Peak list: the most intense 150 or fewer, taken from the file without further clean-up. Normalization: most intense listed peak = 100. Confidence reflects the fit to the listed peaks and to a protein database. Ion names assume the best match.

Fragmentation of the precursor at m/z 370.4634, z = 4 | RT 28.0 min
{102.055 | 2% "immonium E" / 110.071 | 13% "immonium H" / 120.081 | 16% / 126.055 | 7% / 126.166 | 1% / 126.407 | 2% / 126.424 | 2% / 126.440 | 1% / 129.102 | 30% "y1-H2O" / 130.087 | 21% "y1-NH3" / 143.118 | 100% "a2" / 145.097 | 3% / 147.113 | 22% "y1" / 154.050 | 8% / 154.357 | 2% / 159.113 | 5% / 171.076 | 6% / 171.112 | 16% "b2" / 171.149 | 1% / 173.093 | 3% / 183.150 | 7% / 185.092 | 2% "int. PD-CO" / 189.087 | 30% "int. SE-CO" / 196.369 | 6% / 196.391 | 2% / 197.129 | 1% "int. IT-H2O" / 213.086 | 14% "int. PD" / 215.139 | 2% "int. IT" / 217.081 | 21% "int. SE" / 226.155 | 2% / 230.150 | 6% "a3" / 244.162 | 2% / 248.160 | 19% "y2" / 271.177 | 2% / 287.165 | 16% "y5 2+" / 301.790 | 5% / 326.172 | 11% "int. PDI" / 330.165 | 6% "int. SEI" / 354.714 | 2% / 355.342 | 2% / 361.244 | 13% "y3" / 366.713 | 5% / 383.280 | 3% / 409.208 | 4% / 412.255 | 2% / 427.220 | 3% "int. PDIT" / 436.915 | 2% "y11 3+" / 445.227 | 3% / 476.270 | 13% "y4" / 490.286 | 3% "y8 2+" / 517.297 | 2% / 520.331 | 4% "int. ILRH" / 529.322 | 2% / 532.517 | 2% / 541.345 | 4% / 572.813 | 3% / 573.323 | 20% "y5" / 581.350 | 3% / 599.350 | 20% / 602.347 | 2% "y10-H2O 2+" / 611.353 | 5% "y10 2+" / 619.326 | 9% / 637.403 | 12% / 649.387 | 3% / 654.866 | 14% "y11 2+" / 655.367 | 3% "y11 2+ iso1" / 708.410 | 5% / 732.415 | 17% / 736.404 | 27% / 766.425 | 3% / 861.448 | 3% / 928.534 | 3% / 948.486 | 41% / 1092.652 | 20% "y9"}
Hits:
1. AVSEILRHPDITK, probability 99%
Molecular formula: C65H111N19O20
Theoretical neutral mass: 1477.8253 Da
Error: -0.5 ppm
Explained intensity: 63%
Cleavages seen: 9 of 12
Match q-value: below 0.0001
Protein's organism: Sordaria macrospora
Observed mass: 1477.824 Da
Residues whose order the peaks leave open: A1-V2, L6-H8

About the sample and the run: The specimen is from Sordaria macrospora. The peptides come from proteins digested with trypsin.